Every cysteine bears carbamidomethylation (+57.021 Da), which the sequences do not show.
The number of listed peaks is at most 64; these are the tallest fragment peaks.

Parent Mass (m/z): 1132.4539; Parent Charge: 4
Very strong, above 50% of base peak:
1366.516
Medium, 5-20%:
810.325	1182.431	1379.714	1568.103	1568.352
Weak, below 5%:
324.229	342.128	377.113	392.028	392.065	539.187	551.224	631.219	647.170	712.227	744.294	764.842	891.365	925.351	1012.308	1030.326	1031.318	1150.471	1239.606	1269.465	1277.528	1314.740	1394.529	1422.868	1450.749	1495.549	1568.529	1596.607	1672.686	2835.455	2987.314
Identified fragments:
1366.516 → y11
1182.431 → y9
810.325 → y6
1012.308 → b9-H2O
1596.607 → y13
551.224 → y4
1269.465 → y10
1030.326 → b9
324.229 → int. PLL
712.227 → b6
1495.549 → y12
925.351 → y7
377.113 → int. CSE
342.128 → int. DEP
Sequence: GYCSEDCSAPDGSCNLFCVDEPLLLATEPSPCDCVTCDR - 90%
PTMs: only the fixed ones
Molecular formula: C182H280N50O71S7
Calculated mass: 4525.7881 Da
Mass error: -0.4 ppm
Bond coverage: 10 of 38
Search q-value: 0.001
Precursor neutral mass: 4525.786 Da

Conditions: The sample was sourced from Schistosoma mansoni. Recorded for this sample: material: esophageal fragment; time: adult, 45 days after mouse infection. Enzyme used for proteolysis: trypsin.